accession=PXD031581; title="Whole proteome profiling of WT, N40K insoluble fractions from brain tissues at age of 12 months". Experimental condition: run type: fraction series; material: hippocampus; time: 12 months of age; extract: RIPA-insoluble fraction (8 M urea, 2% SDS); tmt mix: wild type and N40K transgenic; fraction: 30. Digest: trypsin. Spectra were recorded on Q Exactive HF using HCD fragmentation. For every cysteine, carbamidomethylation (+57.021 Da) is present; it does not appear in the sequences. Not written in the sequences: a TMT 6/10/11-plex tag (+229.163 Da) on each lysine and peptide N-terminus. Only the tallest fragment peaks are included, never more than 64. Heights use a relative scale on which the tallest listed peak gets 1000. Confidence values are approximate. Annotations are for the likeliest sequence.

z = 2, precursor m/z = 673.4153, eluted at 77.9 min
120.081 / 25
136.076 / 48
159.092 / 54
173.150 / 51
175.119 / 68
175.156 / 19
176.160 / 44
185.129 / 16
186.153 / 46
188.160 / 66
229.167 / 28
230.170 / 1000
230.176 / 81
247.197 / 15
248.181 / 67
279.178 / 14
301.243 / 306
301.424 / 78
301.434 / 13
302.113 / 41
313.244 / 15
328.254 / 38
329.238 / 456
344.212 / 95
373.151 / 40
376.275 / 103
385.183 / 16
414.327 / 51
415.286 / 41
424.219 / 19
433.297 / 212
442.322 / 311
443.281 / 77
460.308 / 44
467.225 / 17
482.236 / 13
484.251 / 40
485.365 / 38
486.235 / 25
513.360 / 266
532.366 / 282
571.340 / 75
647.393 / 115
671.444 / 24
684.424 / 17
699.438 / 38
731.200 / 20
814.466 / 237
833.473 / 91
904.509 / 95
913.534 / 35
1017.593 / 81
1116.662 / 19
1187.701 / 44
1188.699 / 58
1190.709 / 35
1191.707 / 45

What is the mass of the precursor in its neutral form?
Evaluating 2 × (m/z − 1.00728) gives 1344.816 Da.

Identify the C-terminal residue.
Lysine, K.

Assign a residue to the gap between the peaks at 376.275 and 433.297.
The separation is 57.022, consistent with glycine (G) at residue mass 57.021.

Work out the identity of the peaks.
376.275 is y1, 433.297 is y2, 532.366 is y3, 647.393 is y4, 833.473 is y5, 904.509 is y6, 1017.593 is y7, 329.238 is b1, 442.322 is b2, 513.360 is b3, 699.438 is b4, 814.466 is b5, 913.534 is b6, 415.286 is y2-18, 301.243 is a1, 414.327 is a2, 485.365 is a3, 671.444 is a4, 185.129 is internal LA, 302.113 is internal WD, 373.151 is internal AWD, 486.235 is internal LAWD, 159.092 is W immonium, 230.170 is whole tag

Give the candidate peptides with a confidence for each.
VLAWDVGK
Assignment confidence: almost certain
Could also be: none

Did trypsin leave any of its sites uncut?
Zero.

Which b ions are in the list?
b1, b2, b3, b4, b5 and b6.

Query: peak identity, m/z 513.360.
The peak at m/z 513.360 is b3: the first 3 residues (VLA), charge 1+.